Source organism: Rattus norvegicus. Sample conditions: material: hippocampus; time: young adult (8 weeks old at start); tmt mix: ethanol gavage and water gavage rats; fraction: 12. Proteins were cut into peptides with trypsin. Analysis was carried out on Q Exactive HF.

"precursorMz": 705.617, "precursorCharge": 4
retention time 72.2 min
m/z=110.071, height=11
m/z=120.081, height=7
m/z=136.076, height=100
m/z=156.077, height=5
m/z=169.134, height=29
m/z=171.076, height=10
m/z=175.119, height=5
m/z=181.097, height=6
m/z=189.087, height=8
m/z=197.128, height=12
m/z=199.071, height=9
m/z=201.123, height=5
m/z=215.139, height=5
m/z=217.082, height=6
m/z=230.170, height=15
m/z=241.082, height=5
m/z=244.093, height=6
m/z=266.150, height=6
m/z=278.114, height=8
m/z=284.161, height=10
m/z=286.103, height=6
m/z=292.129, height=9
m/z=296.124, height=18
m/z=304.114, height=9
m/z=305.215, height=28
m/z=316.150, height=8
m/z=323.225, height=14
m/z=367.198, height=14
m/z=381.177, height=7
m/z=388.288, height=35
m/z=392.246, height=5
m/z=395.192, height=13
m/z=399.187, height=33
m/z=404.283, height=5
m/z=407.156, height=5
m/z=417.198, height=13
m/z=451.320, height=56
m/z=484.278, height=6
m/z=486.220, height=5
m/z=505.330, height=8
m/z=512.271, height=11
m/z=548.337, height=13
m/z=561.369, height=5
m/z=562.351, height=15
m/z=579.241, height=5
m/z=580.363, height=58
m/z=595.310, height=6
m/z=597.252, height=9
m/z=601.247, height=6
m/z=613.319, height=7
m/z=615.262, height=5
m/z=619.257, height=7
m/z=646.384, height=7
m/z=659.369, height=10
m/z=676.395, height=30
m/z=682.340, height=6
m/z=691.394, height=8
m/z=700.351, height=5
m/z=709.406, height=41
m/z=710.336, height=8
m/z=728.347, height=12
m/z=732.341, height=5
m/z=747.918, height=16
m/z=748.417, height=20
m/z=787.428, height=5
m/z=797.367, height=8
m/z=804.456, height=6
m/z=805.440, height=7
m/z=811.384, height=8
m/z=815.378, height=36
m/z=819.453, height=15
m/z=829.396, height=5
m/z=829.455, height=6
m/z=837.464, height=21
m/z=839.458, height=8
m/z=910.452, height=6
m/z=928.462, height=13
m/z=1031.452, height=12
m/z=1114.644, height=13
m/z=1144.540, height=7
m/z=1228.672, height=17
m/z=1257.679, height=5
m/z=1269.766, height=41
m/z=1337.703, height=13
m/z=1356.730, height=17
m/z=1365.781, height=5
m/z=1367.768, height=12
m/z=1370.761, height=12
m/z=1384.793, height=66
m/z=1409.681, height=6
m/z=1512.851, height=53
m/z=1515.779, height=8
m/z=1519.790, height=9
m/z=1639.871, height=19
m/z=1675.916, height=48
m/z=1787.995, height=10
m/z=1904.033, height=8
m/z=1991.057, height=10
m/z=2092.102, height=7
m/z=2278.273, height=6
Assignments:
y1 +K(+304.21): 451.320
y2 +E: 580.363
y3 +E: 709.406
y4 +Q: 837.464
y5 +K(+304.21): 1269.766
y6 +D: 1384.793
y7 +Q: 1512.851
y8 +Y: 1675.916
y10 +DL: 1904.033
y11 +S: 1991.057
y12 +T: 2092.102
b2 +ES: 217.082
b6: 615.262
b7 +L: 728.347
b8 +T: 829.396
b10 +SD: 1031.452
b11 +L: 1144.540
y2-H2O: 562.351
y3-H2O: 691.394
y4-H2O: 819.453
y6-NH3: 1367.768
y7-H2O++: 747.918
y7-NH3++: 748.417
y8-H2O++: 829.455
b2-H2O: 199.071
b3-H2O: 296.124
b4-H2O: 395.192
b6-H2O: 597.252
b7-H2O: 710.336
b8-H2O: 811.384
a2: 189.087
a7: 700.351
int. PV-CO: 169.134
int. PV: 197.128
int. LT: 215.139
int. QD: 244.093
int. SPV-H2O: 266.150
int. SPV: 284.161
int. TSD-H2O: 286.103
int. YQ: 292.129
int. TSD: 304.114
int. SDL: 316.150
int. PVSD: 399.187
int. YQD: 407.156
int. SDLT: 417.198
int. PVSDL: 512.271
int. DK(+304.21): 548.337
int. K(+304.21)Q: 561.369
int. PVSDLT: 613.319
int. QDK(+304.21): 676.395
int. QDK(+304.21)Q: 804.456
int. DK(+304.21)QE: 805.440
int. YQDK(+304.21): 839.458
Imm-Y: 136.076
cleaved tag: 305.215
Assignment: ESPVSDLTSDLYQDK(+304.21)QEEK(+304.21)
Probability correct: 99%
Modifications: a TMTpro tag on K15 and a TMTpro tag on K19
Elemental formula: C109[13C]14H197N25[15N]4O45
Monoisotopic mass: 2818.4369 Da
Matched intensity: 70%
Bonds covered: 14 of 18
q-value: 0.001
From protein: Microtubule-associated protein 1B (Map1b, P15205)
Residues: 1435-1453
Species: Rattus norvegicus
Precursor neutral mass: 2818.439 Da
Order not shown by the fragments: E1-S2, P3-D6